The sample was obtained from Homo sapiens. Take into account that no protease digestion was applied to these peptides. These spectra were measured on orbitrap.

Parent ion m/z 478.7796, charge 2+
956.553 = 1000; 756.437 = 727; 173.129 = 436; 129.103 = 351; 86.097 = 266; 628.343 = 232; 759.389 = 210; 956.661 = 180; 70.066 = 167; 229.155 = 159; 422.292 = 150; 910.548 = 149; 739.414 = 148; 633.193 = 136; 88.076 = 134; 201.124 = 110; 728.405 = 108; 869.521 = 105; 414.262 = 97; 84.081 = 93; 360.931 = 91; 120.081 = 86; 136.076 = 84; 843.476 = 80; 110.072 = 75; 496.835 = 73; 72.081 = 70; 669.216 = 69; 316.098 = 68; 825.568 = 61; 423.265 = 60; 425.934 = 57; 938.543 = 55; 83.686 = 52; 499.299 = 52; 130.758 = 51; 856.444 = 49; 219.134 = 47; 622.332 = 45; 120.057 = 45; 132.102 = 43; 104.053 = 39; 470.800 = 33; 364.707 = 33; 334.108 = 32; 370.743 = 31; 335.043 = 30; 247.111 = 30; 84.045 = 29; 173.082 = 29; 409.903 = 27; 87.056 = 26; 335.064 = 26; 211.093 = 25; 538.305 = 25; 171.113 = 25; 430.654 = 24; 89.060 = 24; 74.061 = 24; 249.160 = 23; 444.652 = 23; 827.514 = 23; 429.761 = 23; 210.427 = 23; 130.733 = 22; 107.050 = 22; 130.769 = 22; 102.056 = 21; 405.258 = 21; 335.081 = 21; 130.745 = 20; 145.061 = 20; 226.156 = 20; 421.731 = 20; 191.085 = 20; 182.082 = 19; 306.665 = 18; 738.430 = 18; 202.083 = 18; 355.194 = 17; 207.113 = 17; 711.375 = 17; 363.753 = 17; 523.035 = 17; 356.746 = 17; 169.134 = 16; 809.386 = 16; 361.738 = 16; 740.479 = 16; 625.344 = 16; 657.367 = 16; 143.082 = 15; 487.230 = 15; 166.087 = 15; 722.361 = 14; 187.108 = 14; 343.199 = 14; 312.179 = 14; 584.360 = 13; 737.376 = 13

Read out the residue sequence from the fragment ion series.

The uncharged mass of the precursor at m/z 478.7796 (2+) is 955.545 Da.

y series | from C-terminus | start H2O + H+ (19.018):
y1 132.102: +113.084 = L/I
y2 229.155: +97.053 = P
y3 343.199: +114.044 = N
y4 499.299: +156.100 = R
y5 628.343: +129.044 = E
y6 756.437: +128.094 = K
y7 869.521: +113.084 = L/I
MH+ - last y ion: 87.03 = S

In the b series, reading runs from the N-terminus and begins at a proton (1.007):
b2 201.124: +200.117 = a gap (could be L/I + S, or T + V, in either order)
b 728.405: +527.281 = a gap, left open
Subtracting water and the last b ion from MH+: 210.14 = a gap (could be L/I + P, in either order)

The peptide assignment is SLKERNPL, for which the calculated mass is 955.545 Da. Telling L from I takes more than these masses.

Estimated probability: 99%
What each peak is: 70.07: immonium P, 84.05: immonium E-18, 84.08: immonium K-17, 86.10: immonium L/I, 87.06: immonium N, 102.06: immonium E, 132.10: y1, 173.13: a2, 201.12: b2, 229.16: y2, 343.20: y3, 364.71: b6^2, 499.30: y4, 628.34: y5, 711.38: b6-17, 728.41: b6, 738.43: y6-18, 739.41: y6-17, 756.44: y6, 869.52: y7, 956.55: parent